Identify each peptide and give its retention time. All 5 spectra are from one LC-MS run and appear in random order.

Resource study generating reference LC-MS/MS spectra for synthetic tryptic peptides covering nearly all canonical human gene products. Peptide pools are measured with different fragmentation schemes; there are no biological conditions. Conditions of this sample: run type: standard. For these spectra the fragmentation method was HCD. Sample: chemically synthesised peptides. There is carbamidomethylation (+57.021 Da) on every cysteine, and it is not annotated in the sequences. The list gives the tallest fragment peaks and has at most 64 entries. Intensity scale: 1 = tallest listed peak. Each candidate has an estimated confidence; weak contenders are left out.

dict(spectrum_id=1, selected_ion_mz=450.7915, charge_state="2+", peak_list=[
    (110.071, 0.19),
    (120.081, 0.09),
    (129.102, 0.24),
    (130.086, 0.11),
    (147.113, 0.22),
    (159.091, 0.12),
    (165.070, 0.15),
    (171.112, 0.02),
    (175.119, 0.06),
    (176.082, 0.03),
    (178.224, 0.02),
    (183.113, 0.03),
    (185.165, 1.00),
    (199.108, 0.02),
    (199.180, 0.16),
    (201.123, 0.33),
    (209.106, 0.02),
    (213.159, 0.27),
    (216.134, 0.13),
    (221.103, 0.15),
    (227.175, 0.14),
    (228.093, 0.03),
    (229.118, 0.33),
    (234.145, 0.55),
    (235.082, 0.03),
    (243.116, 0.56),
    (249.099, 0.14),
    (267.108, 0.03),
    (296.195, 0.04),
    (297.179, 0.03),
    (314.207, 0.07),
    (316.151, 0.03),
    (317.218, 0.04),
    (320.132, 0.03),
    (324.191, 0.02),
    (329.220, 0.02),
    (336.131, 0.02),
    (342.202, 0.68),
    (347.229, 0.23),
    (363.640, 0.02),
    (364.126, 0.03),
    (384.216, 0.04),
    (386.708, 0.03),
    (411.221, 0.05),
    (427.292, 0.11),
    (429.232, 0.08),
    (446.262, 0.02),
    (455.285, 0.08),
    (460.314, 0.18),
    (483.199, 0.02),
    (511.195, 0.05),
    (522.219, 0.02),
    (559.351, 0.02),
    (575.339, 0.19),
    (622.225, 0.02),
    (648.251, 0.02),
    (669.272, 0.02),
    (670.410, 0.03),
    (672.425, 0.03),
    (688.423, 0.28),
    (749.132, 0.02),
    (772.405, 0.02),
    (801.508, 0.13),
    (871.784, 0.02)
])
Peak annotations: 129.10: y1-H2O+ | 130.09: y1-NH3+ | 147.11: y1+ | 183.11: int(LS-H2O) | 185.17: a2+ | 199.18: int(LL-CO) | 201.12: int(LS) | 213.16: b2+ | 216.13: y2-H2O+ | 227.18: int(LL) | 229.12: int(LD) | 234.15: y2+ | 296.20: int(LLS-H2O) | 314.21: int(LLS) | 329.22: y3-H2O+ | 342.20: int(LLD) | 347.23: y3+ | 429.23: int(DLLS) | 455.29: int(LLDL) | 460.31: y4+ | 575.34: y5+ | 670.41: y6-H2O+ | 688.42: y6+ | 801.51: y7+
Best match: VLLDLLSK (prob. 0.99)
tR = 46.0 min

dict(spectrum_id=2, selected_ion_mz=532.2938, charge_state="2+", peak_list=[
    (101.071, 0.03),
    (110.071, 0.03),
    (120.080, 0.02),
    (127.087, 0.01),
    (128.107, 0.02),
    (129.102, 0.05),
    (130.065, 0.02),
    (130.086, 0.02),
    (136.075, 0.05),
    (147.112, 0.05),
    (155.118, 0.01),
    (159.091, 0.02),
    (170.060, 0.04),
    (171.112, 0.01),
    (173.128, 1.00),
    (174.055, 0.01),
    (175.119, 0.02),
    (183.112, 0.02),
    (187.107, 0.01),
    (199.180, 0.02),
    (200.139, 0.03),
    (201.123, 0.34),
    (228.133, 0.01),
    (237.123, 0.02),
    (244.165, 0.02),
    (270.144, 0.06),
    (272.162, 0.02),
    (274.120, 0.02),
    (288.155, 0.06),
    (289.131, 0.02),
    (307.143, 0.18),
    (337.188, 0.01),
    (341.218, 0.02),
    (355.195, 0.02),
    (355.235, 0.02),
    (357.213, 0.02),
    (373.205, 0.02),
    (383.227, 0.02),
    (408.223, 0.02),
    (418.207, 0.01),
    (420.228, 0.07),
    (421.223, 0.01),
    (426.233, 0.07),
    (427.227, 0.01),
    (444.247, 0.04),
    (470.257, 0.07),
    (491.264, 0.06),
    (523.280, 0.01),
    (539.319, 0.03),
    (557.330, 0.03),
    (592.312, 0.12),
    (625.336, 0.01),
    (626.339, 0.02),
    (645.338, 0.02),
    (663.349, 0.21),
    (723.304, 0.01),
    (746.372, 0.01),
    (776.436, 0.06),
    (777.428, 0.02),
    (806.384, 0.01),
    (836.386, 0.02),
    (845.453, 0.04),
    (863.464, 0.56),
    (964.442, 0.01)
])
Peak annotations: 129.10: y1-H2O+ | 130.09: y1-NH3+ | 147.11: y1+ | 173.13: a2+ | 183.11: b2-H2O+ | 187.11: int(VS) | 201.12: b2+ | 270.14: b3-H2O+ | 272.16: int(SLA) | 274.12: int(IC) | 288.16: b3+ | 289.13: y2-H2O+ | 307.14: y2+ | 357.21: int(LATA) | 373.21: int(SLAT) | 383.23: b4-H2O+ | 420.23: y3+ | 491.26: y4+ | 592.31: y5+ | 645.34: y6-H2O+ | 663.35: y6+ | 776.44: y7+ | 845.45: y8-H2O+ | 863.46: y8+
Best match: TVSLATAICK (prob. 0.99)
tR = 33.7 min

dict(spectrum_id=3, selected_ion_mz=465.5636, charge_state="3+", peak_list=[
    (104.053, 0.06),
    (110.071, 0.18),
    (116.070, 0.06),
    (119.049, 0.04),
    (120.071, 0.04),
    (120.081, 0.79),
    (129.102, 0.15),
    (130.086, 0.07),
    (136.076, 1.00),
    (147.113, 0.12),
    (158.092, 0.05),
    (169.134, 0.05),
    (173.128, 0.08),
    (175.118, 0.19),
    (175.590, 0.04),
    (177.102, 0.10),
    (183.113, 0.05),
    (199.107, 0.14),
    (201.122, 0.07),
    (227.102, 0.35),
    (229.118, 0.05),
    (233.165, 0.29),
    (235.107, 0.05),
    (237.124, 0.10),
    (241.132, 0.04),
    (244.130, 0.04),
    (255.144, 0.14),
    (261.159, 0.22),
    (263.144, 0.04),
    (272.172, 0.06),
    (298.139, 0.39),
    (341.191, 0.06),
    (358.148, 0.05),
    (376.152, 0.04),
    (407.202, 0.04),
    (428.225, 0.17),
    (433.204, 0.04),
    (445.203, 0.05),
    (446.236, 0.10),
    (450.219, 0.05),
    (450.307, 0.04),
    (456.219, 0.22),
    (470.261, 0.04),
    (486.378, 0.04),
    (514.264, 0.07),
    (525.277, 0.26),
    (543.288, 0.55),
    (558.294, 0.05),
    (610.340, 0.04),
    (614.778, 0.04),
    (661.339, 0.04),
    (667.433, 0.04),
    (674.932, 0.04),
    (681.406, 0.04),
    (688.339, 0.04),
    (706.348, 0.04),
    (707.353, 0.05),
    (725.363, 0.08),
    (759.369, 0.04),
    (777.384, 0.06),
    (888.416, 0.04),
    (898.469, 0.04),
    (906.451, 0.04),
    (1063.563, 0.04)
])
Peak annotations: 104.05: Imm-M | 120.08: Imm-F | 136.08: Imm-Y | 158.09: y1-NH3+ | 175.12: y1+ | 199.11: int(PE-CO) | 227.10: int(PE) | 233.17: a2+ | 235.11: int(AY) | 255.14: y2-NH3+ | 261.16: b2+ | 263.14: y5-H2O++ | 272.17: y2+ | 298.14: int(PEA) | 341.19: y3-H2O+ | 428.23: y4-H2O+ | 445.20: y8-NH3++ | 446.24: y4+ | 525.28: y5-H2O+ | 543.29: y5+ | 688.34: y6-H2O+ | 706.35: y6+ | 759.37: y7-H2O+ | 777.38: y7+ | 888.42: y8-H2O+
Best match: FLMPEAYPSSPR (prob. 0.99)
tR = 34.7 min

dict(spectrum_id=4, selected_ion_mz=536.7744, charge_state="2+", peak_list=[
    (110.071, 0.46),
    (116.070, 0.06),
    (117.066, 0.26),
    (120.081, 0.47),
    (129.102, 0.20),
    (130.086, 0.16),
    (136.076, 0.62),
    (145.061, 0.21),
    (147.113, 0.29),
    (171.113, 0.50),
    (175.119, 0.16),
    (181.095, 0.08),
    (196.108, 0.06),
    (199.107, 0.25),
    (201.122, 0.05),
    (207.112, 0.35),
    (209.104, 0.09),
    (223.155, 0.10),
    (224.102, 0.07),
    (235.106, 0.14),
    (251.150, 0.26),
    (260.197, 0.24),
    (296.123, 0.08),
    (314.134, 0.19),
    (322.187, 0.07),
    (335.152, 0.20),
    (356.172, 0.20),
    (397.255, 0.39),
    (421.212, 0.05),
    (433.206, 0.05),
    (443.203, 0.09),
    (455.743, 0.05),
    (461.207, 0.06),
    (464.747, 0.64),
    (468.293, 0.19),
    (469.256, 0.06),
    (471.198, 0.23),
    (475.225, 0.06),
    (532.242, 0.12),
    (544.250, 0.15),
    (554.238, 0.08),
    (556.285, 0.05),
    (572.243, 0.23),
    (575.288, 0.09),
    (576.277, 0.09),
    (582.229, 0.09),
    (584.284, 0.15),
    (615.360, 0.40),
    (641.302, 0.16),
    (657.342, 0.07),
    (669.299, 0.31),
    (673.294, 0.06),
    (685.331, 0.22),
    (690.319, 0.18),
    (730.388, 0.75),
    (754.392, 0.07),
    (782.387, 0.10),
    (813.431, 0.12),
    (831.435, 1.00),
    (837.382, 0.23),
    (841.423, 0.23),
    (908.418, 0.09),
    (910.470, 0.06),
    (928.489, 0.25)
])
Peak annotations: 110.07: Imm-H | 117.07: a2+ | 120.08: Imm-F | 129.10: y1-H2O+ | 130.09: y1-NH3+ | 145.06: b2+ | 147.11: y1+ | 171.11: int(PT-CO) | 199.11: int(PT) | 209.10: int(AH) | 223.16: int(HL-CO) | 224.10: b3-H2O+ | 251.15: int(HL) | 260.20: y2+ | 296.12: int(PTD-H2O) | 314.13: int(PTD) | 322.19: int(AHL) | 356.17: int(FAH) | 397.26: y3+ | 455.74: y8-H2O++ | 464.75: y8++ | 468.29: y4+ | 469.26: int(FAHL) | 471.20: int(DFAH) | 532.24: int(PTDFA) | 615.36: y5+ | 669.30: int(PTDFAH) | 730.39: y6+ | 813.43: y7-H2O+ | 831.44: y7+ | 908.42: b9-H2O+ | 910.47: y8-H2O+ | 928.49: y8+
Best match: GSPTDFAHLK (prob. 0.99)
tR = 28.8 min

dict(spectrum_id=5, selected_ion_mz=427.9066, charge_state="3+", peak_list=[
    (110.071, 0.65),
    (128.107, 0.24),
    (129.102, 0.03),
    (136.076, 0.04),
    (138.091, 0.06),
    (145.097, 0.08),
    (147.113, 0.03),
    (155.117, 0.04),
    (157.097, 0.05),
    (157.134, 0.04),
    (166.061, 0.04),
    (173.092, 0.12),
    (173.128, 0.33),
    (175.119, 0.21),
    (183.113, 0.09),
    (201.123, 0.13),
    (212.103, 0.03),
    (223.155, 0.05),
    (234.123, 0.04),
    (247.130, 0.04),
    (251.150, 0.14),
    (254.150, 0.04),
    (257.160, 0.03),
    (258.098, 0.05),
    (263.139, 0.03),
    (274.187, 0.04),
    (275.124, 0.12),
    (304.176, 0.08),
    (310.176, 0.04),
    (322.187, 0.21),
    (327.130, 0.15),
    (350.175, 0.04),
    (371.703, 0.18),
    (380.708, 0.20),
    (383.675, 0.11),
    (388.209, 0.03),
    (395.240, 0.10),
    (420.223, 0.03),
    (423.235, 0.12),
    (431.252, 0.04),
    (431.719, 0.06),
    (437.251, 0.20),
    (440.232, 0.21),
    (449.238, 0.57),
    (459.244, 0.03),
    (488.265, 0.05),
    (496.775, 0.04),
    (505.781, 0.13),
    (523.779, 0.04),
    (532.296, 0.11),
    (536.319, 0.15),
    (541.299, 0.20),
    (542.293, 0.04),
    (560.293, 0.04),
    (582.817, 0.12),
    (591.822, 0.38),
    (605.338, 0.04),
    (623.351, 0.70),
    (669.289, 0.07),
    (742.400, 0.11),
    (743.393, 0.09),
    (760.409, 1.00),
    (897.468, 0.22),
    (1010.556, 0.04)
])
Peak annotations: 110.07: Imm-H | 136.08: Imm-Y | 145.10: int(TA-CO) | 173.09: int(TA) | 173.13: a2+ | 175.12: y1+ | 183.11: b2-H2O+ | 201.12: b2+ | 223.16: int(LH-CO) | 247.13: int(HH-CO) | 251.15: int(LH) | 254.15: b3-H2O+ | 257.16: y2-NH3+ | 263.14: int(VY) | 274.19: y2+ | 275.12: int(HH) | 322.19: int(ALH) | 371.70: y6-H2O++ | 380.71: y6++ | 388.21: int(LHH) | 420.22: y3-NH3+ | 423.24: b8++ | 437.25: y3+ | 440.23: y7-H2O++ | 449.24: y7++ | 459.24: int(ALHH) | 496.78: y8-H2O++ | 505.78: y8++ | 532.30: y9-H2O++ | 536.32: y4+ | 541.30: y9++ | 582.82: y10-H2O++ | 591.82: y10++ | 605.34: y5-H2O+ | 623.35: y5+ | 742.40: y6-H2O+ | 760.41: y6+ | 897.47: y7+ | 1010.56: y8+
Best match: VTALHHSVYVR (prob. 0.99)
tR = 18.7 min